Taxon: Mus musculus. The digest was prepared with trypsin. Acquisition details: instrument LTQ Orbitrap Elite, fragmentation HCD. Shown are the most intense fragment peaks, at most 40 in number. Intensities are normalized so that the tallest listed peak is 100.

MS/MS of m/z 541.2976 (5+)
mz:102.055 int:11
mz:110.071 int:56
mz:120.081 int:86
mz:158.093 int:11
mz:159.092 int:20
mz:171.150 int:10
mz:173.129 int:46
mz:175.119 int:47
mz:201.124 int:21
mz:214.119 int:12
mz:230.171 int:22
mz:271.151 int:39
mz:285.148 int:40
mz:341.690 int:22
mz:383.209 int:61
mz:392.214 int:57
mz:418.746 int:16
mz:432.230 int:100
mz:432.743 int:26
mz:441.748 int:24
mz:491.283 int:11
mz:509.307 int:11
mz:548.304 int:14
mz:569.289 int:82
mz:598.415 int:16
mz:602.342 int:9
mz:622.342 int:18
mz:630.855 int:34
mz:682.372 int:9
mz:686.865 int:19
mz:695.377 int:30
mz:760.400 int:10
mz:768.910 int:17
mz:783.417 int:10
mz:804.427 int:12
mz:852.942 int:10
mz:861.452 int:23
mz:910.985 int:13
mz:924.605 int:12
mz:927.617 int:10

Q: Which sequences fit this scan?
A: [TMT6plex]-SDHLTVVNAFEGWEEAK[TMT6plex]RR
Match probability: 99%

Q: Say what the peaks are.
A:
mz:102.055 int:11 immonium E
mz:110.071 int:56 immonium H
mz:120.081 int:86 immonium F
mz:158.093 int:11 y1-NH3
mz:159.092 int:20 immonium W
mz:171.150 int:10 ?
mz:173.129 int:46 int(TV-CO)
mz:175.119 int:47 y1
mz:201.124 int:21 int(TV)
mz:214.119 int:12 int(VN)
mz:230.171 int:22 intact tag
mz:271.151 int:39 ?
mz:285.148 int:40 b3²⁺
mz:341.690 int:22 b4²⁺
mz:383.209 int:61 b5-H2O²⁺
mz:392.214 int:57 b5²⁺
mz:418.746 int:16 ?
mz:432.230 int:100 b2
mz:432.743 int:26 b6-H2O²⁺
mz:441.748 int:24 b6²⁺
mz:491.283 int:11 b7²⁺
mz:509.307 int:11 y6²⁺
mz:548.304 int:14 b8²⁺
mz:569.289 int:82 b3
mz:598.415 int:16 ?
mz:602.342 int:9 y7²⁺
mz:622.342 int:18 y8-NH3²⁺
mz:630.855 int:34 y8²⁺
mz:682.372 int:9 b4
mz:686.865 int:19 y9-NH3²⁺
mz:695.377 int:30 y9²⁺
mz:760.400 int:10 y10-NH3²⁺
mz:768.910 int:17 y10²⁺
mz:783.417 int:10 b5
mz:804.427 int:12 y11²⁺
mz:852.942 int:10 y12-NH3²⁺
mz:861.452 int:23 y12²⁺
mz:910.985 int:13 y13²⁺
mz:924.605 int:12 ?
mz:927.617 int:10 ?

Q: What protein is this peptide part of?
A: ATP-dependent DNA/RNA helicase DHX36 (Dhx36, Q8VHK9), residues 747 to 765.

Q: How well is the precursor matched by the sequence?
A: From the calculated m/z, 541.2941, an error of +6.4 ppm follows.

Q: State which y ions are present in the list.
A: y1, y6, y7, y8, y9, y10, y11, y12 and y13.

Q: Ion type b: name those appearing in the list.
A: b2, b3, b4, b5, b6, b7 and b8.